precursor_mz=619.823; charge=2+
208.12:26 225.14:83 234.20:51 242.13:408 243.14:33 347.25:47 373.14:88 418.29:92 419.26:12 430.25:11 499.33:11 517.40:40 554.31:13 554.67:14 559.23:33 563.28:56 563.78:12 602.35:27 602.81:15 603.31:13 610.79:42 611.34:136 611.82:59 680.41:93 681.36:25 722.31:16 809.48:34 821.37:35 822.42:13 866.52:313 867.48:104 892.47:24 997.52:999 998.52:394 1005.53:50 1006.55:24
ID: LQMGEYVALSK
Probability: 99%
Modifications: none | Molecular formula: C55H91N13O17S | Monoisotopic mass: 1237.6377 Da | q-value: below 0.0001 | From protein: AMP-dependent synthetase/ligase domain-containing protein (AB1Y20_002949, A0AB34JAL9) | Residues: 549-559 | Order not shown by the fragments: S10-K11
Explained peaks: {"y9": 997.52, "b2": 242.13, "y9+i": 998.52, "y8": 866.52, "y8+i": 867.48, "y6": 680.41, "y4": 418.29, "b3": 373.14, "b2-NH3": 225.14, "y10(2+)": 563.28, "y2": 234.20, "b9": 1005.53, "y3": 347.25, "precursor-H2O(2+)": 610.79, "y5": 517.40, "b7": 821.37, "y7": 809.48, "b5": 559.23, "y6+i": 681.36, "b9+i": 1006.55, "b8": 892.47, "b6": 722.31, "b7+i": 822.42, "y4+i": 419.26, "y5-H2O": 499.33, "b4": 430.25}

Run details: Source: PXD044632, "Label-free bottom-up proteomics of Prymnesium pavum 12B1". The specimen is from Prymnesium parvum. Sample conditions: strain: 12B1; material: lyophilized cell pellet; extract: tryptic peptides (urea/SDS lysate). Peptides were produced with trypsin as the protease. Precursors were fragmented using CID; instrument: Orbitrap Fusion. MS2 resolution: low (0.5 m/z tolerance).